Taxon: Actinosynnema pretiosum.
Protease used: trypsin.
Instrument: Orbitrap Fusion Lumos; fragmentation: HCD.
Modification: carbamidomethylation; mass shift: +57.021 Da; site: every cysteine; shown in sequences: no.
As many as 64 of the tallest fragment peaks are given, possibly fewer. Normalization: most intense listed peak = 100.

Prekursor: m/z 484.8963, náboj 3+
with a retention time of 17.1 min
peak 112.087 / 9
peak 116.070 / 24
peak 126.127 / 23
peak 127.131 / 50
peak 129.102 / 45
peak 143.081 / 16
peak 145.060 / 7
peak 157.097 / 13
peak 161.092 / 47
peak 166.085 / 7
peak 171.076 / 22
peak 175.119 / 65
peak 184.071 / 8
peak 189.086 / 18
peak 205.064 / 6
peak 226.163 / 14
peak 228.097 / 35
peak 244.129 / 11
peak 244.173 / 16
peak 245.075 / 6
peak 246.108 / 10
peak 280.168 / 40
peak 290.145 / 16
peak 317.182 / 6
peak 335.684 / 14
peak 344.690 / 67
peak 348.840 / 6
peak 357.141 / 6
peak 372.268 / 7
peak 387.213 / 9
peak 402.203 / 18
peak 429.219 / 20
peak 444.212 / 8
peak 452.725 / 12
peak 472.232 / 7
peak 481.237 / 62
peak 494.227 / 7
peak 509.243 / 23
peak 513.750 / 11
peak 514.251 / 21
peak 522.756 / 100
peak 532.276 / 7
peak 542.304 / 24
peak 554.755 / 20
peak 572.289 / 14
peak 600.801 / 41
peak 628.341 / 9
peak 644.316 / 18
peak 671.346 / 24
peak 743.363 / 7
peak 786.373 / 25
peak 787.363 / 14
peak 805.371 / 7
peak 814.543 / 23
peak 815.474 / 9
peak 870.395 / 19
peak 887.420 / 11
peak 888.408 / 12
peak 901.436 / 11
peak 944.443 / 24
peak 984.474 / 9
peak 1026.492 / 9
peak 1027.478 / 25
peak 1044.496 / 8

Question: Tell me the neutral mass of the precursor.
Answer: Applying (m/z − 1.00728) × 3 yields 1451.667 Da.

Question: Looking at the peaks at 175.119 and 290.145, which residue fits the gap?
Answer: The two peaks differ by 115.026; this matches aspartate (D), residue mass 115.027.

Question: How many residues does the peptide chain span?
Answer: The peptide is 13 residues long.

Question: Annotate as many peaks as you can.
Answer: 112.087 [immonium R-NH3], 129.102 [GV-CO internal], 145.060 [SG internal], 157.097 [GV internal], 161.092 [a2], 171.076 [b2-H2O], 175.119 [y1], 189.086 [b2], 205.064 [M[+15.9949]G internal], 228.097 [b3-H2O], 244.129 [SGV internal], 245.075 [DE internal], 246.108 [b3], 280.168 [y4^2], 290.145 [y2], 335.684 [y5-H2O^2], 344.690 [y5^2], 402.203 [y6^2], 429.219 [y3-NH3], 444.212 [y7-NH3^2], 452.725 [y7^2], 472.232 [y8-H2O^2], 481.237 [y8^2], 522.756 [y9-CH4SO^2], 542.304 [y4-NH3], 554.755 [y9^2], 671.346 [y5-NH3], 786.373 [y6-NH3], 887.420 [y7-NH3], 944.443 [y8-NH3]

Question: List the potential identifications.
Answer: TSGVM[+15.9949]GTDELRDR, confident, 99%

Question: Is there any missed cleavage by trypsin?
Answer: Missed sites: 1, after R11.

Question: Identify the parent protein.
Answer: Probable cytosol aminopeptidase (pepA, A0AA45LB24), residues 383 to 395.

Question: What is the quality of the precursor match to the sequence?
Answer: Referenced to the computed m/z of 484.8964, the error is -0.3 ppm.

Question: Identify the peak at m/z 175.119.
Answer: Peak m/z 175.119 -> y1: the last residue (R), charge 1+.